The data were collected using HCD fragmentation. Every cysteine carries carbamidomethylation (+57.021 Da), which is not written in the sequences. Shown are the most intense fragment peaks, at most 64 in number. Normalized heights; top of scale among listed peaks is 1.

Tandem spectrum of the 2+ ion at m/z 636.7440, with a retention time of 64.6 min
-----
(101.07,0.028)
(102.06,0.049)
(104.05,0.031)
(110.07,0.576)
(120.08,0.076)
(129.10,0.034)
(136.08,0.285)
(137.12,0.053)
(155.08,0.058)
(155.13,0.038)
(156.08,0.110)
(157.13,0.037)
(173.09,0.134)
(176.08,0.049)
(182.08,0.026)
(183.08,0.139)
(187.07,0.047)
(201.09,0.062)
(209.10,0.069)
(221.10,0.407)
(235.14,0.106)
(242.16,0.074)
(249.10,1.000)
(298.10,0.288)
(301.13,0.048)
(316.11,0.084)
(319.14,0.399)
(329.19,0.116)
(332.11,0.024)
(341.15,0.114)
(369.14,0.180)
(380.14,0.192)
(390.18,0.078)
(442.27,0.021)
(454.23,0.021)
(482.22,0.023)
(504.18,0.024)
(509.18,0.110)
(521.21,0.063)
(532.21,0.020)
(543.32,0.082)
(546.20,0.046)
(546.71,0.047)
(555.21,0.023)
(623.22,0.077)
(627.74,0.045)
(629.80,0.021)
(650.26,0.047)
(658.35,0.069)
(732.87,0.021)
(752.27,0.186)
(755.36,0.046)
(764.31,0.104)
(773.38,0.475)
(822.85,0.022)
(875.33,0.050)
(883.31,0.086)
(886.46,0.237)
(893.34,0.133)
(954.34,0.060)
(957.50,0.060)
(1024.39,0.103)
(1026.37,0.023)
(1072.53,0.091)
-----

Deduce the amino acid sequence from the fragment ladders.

The 2+ precursor ion, m/z 636.7440, has neutral mass 1271.473 Da.

Take water plus a proton (19.018) as the start and read the y series from the C-terminus:
y1 182.08: +163.06 = Y
y2 319.14: +137.06 = H
y3 390.18: +71.04 = A
y4 521.21: +131.03 = M
y5 650.26: +129.05 = E
y6 764.31: +114.05 = N
y7 893.34: +129.03 = E
y8 1024.39: +131.05 = M
The last y ion falls 248.09 short of MH+, which corresponds to tentatively M(+15.99) + T, order unknown

b ladder (N-terminus first), start = proton (1.007):
b2 249.10: +248.09 = tentatively M(+15.99) + T, order unknown
b3 380.14: +131.04 = M
b4 509.18: +129.04 = E
b5 623.22: +114.04 = N
b6 752.27: +129.05 = E
b7 883.31: +131.04 = M
b8 954.34: +71.03 = A
Last b ion to MH+ minus water: 300.13 = tentatively H + Y, or N + W, order unknown

That gives (248.09 Da)MENEMAHY; these steps do not settle the rest.

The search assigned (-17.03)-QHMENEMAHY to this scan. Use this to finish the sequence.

248.09 Da is (-17.03)-QH, whose residues add up to 248.091.
The whole peptide comes to 1271.470 Da, against 1271.473 measured.

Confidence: confident
Explained peaks:
182.08 → y1
319.14 → y2
390.18 → y3
521.21 → y4
650.26 → y5
764.31 → y6
893.34 → y7
1024.39 → y8
249.10 → b2
380.14 → b3
509.18 → b4
623.22 → b5
752.27 → b6
883.31 → b7
954.34 → b8
546.20 → b9^2
301.13 → y2-H2O
875.33 → y7-H2O
221.10 → a2
627.74 → precursor-H2O^2
209.10 → internal AH
504.18 → internal MENE
101.07 → immonium Q
102.06 → immonium E
104.05 → immonium M
110.07 → immonium H
136.08 → immonium Y
546.71 → b9^2 13C